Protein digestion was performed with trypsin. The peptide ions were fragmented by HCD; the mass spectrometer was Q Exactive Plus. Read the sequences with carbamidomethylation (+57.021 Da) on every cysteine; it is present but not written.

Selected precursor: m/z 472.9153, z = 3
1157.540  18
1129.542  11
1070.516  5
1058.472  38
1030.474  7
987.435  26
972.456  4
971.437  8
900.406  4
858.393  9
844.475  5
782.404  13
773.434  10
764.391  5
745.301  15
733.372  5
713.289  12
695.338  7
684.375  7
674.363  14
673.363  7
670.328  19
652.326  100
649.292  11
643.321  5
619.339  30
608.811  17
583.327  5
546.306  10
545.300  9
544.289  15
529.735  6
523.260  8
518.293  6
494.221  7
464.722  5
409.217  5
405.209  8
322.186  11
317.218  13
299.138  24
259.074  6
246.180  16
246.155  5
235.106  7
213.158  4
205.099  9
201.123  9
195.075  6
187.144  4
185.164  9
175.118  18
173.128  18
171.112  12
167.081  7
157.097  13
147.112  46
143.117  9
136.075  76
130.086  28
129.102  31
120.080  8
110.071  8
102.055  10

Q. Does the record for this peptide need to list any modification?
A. No, nothing to report.

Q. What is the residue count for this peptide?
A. Number of residues: 12.

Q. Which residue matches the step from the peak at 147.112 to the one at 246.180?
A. Gap: 99.068 | Match: valine (V) | Residue mass: 99.068

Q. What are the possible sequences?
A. ISENREEIEAVK [95%]

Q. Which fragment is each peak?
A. immonium E at 102.055; y1-H2O at 129.102; y1-NH3 at 130.086; y1 at 147.112; a2 at 173.128; b2 at 201.123; y2 at 246.180; y3 at 317.218; y7^2+ at 409.217; y9^2+ at 544.289; y10^2+ at 608.811; y11-H2O^2+ at 643.321; y11^2+ at 652.326; b7 at 858.393

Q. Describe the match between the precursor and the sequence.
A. The error is -1.1 ppm relative to the theoretical m/z of 472.9158.

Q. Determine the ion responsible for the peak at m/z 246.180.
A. m/z 246.180 is identified as y2, representing the last 2 residues (VK), charge 1+.

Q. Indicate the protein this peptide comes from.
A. Guanine deaminase (Gda, Q9R111), residues 241 to 252.

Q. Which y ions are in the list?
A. y1, y2, y3, y7, y9, y10 and y11.